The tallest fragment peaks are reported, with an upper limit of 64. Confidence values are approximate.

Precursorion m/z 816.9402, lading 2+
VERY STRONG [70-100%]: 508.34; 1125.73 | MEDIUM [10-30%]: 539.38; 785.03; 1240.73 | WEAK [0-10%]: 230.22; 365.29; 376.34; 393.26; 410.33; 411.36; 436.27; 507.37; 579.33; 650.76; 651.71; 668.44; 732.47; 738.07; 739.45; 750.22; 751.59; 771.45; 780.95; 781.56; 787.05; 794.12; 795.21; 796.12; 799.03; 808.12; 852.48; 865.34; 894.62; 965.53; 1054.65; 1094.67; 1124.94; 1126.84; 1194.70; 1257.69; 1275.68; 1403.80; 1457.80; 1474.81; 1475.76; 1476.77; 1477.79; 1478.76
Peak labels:
m/z 376.34: y1 +K[+229.1629]
m/z 539.38: y2 +Y
m/z 668.44: y3 +E
m/z 781.56: y4 +L
m/z 894.62: y5 +I
m/z 1054.65: y6 +C[+57.0215]
m/z 1125.73: y7 +A
m/z 1240.73: y8 +N[+0.9840]
m/z 393.26: b1 +[+229.1629]-Y
m/z 508.34: b2 +N[+0.9840]
m/z 579.33: b3 +A
m/z 739.45: b4 +C[+57.0215]
m/z 852.48: b5 +I
m/z 965.53: b6 +L
m/z 1094.67: b7 +E
m/z 1257.69: b8 +Y
m/z 365.29: a1
m/z 808.12: precursor-H2O 2+
m/z 1126.84: y7 isotope
First choice: [+229.1629]-YN[+0.9840]AC[+57.0215]ILEYK[+229.1629]
Confidence: very high, 98%
Modifications: a TMT 6/10/11-plex tag on the N-terminus, deamidation on N2, carbamidomethylation on C4 and a TMT 6/10/11-plex tag on K9
Chemical formula: C69[13C]8H119N13[15N]2O21S
Precursor mass error: +1.5 ppm
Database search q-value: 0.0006
Measured neutral mass: 1631.866 Da

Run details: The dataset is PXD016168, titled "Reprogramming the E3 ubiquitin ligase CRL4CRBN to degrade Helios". Organism(s): Homo sapiens. Sample details: run type: fraction series; strain: Jurkat; material: cells; health: T-cell acute lymphoblastic leukemia cell line; time: 4 hours; tmt channels: vehicle (DMSO) x3, ALV1 1 µM, ALV2 1 µM; fraction: 19. Proteolysis: trypsin. Note that the data were acquired on Orbitrap Fusion Lumos with CID fragmentation. Fragment m/z values are accurate only to about 0.5.